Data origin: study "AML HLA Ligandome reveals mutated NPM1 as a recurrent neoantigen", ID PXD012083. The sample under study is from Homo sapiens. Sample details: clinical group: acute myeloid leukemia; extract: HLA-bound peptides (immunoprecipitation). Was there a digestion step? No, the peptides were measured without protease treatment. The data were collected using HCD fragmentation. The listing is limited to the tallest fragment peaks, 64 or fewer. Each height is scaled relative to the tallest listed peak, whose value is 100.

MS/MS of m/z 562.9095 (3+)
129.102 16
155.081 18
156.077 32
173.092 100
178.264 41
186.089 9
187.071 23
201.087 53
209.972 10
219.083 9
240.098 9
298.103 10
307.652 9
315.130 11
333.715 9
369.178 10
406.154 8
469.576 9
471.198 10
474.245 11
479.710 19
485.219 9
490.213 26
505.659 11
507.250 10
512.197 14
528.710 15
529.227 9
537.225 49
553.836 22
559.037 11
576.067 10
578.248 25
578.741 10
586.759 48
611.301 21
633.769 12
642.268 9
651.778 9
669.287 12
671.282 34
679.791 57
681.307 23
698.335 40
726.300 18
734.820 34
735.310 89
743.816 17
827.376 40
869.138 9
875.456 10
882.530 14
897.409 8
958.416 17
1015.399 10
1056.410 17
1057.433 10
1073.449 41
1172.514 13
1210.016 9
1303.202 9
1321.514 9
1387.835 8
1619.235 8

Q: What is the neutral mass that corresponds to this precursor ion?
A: 1685.707 Da, which is the difference m/z − 1.00728 multiplied by 3.

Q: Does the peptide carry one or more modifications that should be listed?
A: No modifications to list.

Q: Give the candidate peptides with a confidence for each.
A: {"AEQGEVDMESHRNAN": "firm"}

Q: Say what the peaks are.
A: 474.25 (y4), 611.30 (y5), 698.34 (y6), 827.38 (y7), 958.42 (y8), 479.71 (y8^2+), 1073.45 (y9), 537.23 (y9^2+), 1172.51 (y10), 586.76 (y10^2+), 679.79 (y12^2+), 743.82 (y13^2+), 201.09 (b2), 186.09 (y2-H2O), 187.07 (y2-NH3), 681.31 (y6-NH3), 471.20 (y8-NH3^2+), 1056.41 (y9-NH3), 528.71 (y9-NH3^2+), 578.25 (y10-NH3^2+), 642.27 (y11-H2O^2+), 671.28 (y12-NH3^2+), 734.82 (y13-H2O^2+), 735.31 (y13-NH3^2+), 173.09 (a2), 315.13 (int EQG)

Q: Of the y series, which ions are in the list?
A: y4, y5, y6, y7, y8, y9, y10, y12 and y13.

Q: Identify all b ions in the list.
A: b2.